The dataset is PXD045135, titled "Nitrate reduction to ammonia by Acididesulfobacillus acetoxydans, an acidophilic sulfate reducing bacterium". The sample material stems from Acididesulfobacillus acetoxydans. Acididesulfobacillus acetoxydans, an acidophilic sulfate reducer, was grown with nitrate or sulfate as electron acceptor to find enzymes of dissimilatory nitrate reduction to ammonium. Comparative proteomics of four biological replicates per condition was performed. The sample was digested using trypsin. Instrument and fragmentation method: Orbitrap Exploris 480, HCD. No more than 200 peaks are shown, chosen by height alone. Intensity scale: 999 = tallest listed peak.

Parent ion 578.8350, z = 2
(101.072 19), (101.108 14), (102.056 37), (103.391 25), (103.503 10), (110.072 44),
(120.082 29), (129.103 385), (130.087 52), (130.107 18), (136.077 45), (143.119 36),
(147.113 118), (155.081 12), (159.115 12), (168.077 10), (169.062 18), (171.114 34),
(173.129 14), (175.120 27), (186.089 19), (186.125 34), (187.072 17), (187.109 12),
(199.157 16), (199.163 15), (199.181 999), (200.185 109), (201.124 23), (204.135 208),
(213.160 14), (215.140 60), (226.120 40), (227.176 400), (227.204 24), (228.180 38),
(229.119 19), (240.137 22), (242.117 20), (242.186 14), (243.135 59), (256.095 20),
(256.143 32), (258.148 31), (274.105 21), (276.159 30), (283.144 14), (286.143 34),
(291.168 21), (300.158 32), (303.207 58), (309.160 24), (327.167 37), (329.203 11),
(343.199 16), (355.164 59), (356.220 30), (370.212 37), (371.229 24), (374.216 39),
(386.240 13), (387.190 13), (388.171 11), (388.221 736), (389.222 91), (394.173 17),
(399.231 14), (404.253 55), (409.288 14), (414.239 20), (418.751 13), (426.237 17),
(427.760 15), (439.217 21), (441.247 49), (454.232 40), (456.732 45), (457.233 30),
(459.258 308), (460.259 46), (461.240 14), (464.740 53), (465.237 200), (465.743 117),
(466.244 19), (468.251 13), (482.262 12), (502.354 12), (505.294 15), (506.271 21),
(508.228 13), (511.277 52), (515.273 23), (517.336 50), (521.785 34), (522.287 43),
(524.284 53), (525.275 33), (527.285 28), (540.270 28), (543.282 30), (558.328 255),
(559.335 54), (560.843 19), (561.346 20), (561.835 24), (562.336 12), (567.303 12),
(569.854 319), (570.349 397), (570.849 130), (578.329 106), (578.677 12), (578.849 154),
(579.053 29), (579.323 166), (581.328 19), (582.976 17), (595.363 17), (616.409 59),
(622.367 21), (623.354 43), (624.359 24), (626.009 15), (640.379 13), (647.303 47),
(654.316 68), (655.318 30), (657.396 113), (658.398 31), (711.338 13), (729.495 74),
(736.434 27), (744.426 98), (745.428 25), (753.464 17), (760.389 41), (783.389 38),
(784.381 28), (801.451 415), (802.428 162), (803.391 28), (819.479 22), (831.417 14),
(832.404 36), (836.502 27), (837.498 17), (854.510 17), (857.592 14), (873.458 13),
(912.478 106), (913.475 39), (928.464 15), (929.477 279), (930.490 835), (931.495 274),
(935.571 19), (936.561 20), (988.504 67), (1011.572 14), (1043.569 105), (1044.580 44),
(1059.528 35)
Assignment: LLEGSVVAPGSK
Probability: 0.95
Next best: none
PTMs: none | Chemical formula: C51H89N13O17 | Calculated monoisotopic mass: 1155.6499 Da | Precursor mass error: +4.8 ppm | Explained intensity: 56% | Bonds covered: 10 of 11 | Neutral mass: 1155.655 Da | Residues the ladder does not order: G10-S11
Fragment annotation: a2 = 199.181, y10 = 930.490, y4 = 388.221, y9 = 801.451, b2 = 227.176, y1-18 = 129.103, y5 = 459.258, y10 isotope = 931.495, y6 = 558.328, y1 = 147.113, y7 = 657.396, a2 isotope = 200.185, y10-18 = 912.478, y11 = 1043.569, y8 = 744.426, y4 isotope = 389.222, internal-LE-28 = 215.140, internal-LE = 243.135, y6 isotope = 559.335, y1-17 = 130.087, y5-18 = 441.247, y5 isotope = 460.259, y11 isotope = 1044.580, y11^2 = 522.287, internal-APG = 226.120, y10-18 isotope = 913.475, b2 isotope = 228.180, y4-18 = 370.212, immonium E = 102.056, internal-VA-28 = 143.119, internal-VA = 171.114, internal-LEG = 300.158, y7 isotope = 658.398, b3 = 356.220, y8 isotope = 745.428, y3 = 291.168, internal-EGS = 274.105, internal-PGS = 242.117, internal-EGS-18 = 256.095, b6-18 = 581.328, internal-EG-18 = 169.062, y1-18 isotope = 130.107, internal-EG = 187.072, internal-GSVV = 343.199, immonium K = 101.108, internal-LEGS = 387.190, internal-SV = 187.109, internal-PG = 155.081, b5-18 = 482.262, internal-SV-28 = 159.115, y7^2 = 329.203
Probable second peptide in the scan: QGNKLVLTVGK, charge 2, m/z 578.86; its peaks: b2 = 186.089, y2 = 204.135, y4 = 404.253, y5 = 517.336, y6 = 616.409, b6 = 640.379, y7 = 729.495, b7 = 753.464, b8 = 854.510, y8 = 857.592